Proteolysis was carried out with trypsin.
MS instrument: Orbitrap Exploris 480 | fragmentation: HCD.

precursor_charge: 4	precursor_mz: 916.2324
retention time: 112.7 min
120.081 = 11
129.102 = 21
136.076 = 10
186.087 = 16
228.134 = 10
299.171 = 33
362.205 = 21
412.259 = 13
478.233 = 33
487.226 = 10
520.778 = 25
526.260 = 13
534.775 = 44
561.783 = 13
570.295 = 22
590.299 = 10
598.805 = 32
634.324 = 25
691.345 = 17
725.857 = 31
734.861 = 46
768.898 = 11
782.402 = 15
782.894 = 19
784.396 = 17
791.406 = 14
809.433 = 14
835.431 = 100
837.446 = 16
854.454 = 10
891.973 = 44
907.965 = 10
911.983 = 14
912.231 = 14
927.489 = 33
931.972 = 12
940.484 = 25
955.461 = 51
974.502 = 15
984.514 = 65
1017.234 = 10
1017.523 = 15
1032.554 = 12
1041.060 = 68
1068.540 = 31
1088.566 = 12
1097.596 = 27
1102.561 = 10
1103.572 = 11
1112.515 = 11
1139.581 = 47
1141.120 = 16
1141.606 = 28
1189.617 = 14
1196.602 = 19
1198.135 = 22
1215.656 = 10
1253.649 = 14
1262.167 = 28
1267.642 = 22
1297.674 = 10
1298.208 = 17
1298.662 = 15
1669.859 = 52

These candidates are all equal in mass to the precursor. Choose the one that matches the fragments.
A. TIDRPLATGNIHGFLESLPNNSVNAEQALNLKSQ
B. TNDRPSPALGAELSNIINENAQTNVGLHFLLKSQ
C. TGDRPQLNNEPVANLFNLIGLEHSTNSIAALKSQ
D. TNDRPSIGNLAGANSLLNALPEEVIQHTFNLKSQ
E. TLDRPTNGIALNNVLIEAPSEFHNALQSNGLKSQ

Answer D: TNDRPSIGNLAGANSLLNALPEEVIQHTFNLKSQ. Matched fragment ions of the b and y series: 4 for A, 2 for B, 3 for C, 32 for D and 2 for E.

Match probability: 99%
Peak labels:
ion	m/z
y3	362.205
y7	837.446
y8	974.502
y9	1102.561
y10	1215.656
y14	1669.859
y14++	835.431
y15++	891.973
y16++	927.489
y17++	984.514
y18++	1041.060
y19++	1097.596
y20++	1141.120
y21++	1198.135
y23++	1262.167
y24++	1297.674
b4	487.226
b7	784.396
b9	955.461
b9++	478.233
b10	1068.540
b10++	534.775
b11	1139.581
b11++	570.295
b12	1196.602
b12++	598.805
b13	1267.642
b13++	634.324
b14++	691.345
b15++	734.861
b16++	791.406
b19++	940.484
y21-NH3++	1189.617
y23-NH3++	1253.649
b10-NH3++	526.260
b11-NH3++	561.783
b15-H2O++	725.857
b16-H2O++	782.402
b16-NH3++	782.894
b19-NH3++	931.972
int. AN	186.087
int. NL	228.134
int. NLA	299.171
int. LLNA	412.259
immonium F	120.081
y9 M+1	1103.572